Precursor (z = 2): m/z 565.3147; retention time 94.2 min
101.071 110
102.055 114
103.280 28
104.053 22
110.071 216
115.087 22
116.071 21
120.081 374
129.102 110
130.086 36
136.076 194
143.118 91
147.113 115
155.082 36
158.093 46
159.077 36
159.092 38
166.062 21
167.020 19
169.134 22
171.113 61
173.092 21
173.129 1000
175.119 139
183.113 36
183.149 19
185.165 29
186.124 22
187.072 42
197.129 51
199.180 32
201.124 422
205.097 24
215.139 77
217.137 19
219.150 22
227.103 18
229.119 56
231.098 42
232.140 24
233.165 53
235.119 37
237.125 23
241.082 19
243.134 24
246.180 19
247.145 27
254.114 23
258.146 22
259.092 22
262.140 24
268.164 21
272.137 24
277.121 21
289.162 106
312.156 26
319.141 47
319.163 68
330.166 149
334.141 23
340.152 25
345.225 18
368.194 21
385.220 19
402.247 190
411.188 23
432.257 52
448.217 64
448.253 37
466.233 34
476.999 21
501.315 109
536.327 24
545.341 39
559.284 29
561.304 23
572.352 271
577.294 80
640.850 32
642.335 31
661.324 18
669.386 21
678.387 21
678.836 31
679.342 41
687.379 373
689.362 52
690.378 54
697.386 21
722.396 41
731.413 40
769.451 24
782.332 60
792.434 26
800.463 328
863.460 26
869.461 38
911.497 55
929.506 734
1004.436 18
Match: TVELDAVLGGR
Estimated probability: 99%
Lower-ranked matches: none close
Calculated monoisotopic mass: 1128.6139 Da
Precursor error: +0.8 ppm
Share of listed intensity explained: 59%
Backbone bonds with an ion: 9 of 10
Order taken from the database: T1-V2
Fragment annotation:
- 175.119: y1
- 232.140: y2
- 289.162: y3
- 402.247: y4
- 501.315: y5
- 572.352: y6
- 687.379: y7
- 800.463: y8
- 929.506: y9
- 201.124: b2
- 330.166: b3
- 158.093: y1-NH3
- 272.137: y3-NH3
- 385.220: y4-NH3
- 911.497: y9-H2O
- 183.113: b2-H2O
- 312.156: b3-H2O
- 173.129: a2
- 143.118: internal-AV-CO
- 159.077: internal-DA-CO
- 171.113: internal-AV
- 187.072: internal-DA
- 215.139: internal-EL-CO
- 229.119: internal-VE
- 243.134: internal-EL
- 102.055: E immonium

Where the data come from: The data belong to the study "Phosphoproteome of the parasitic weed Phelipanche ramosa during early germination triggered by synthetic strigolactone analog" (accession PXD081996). Sample conditions: organism: Phelipanche ramosa; material: seeds. The digesting enzyme was trypsin. Run on Orbitrap Exploris 240, fragmented with HCD.